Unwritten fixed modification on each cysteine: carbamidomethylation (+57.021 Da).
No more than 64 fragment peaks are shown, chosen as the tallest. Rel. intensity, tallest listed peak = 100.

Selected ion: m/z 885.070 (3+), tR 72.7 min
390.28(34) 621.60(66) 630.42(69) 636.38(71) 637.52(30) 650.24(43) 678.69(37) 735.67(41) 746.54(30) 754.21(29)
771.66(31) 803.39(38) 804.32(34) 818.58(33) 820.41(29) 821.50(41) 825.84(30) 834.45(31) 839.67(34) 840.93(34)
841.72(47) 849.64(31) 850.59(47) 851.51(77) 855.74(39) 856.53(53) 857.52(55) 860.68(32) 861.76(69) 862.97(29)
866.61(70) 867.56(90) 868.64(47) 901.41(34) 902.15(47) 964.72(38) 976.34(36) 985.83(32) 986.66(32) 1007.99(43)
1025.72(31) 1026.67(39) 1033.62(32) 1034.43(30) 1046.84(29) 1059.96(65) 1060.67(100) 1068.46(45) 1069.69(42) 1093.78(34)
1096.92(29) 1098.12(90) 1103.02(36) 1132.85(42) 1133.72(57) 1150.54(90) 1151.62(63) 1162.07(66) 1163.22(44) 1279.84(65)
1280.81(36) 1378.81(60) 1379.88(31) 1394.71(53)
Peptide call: LDMFMNVIDSLDPEATDVEDIDR
Conf.: very likely
Elemental formula: C112H177N27O43S2; Intensity explained: 17%; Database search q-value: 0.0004; Residues the ladder does not order: L1-V7, D9-L11, P13-E14, A15-E19, D20-R23
Annotation: 851.51 (b7) | 630.42 (y11++) | 1279.84 (b11) | 1394.71 (b12) | 902.15 (y16++) | 1068.46 (b19++) | 964.72 (b8) | 1280.81 (b11 13C) | 1033.62 (y9) | 746.54 (y6 or b13++)

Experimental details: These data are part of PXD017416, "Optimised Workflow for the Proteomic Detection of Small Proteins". Organism(s): Bacillus subtilis subsp. subtilis str. 168. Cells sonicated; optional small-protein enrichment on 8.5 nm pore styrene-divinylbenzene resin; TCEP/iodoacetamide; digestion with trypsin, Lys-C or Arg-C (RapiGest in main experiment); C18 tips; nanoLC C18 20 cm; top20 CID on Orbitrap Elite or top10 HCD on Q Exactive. Sample details: strain: 168 trp+; material: cells (intracellular proteins); extract: Arg-C digest; method: LTQ Orbitrap Elite, CID. The proteins were cleaved with trypsin. Precursor fragmentation: CID. Fragment masses are of low resolution, good to about 0.5 m/z.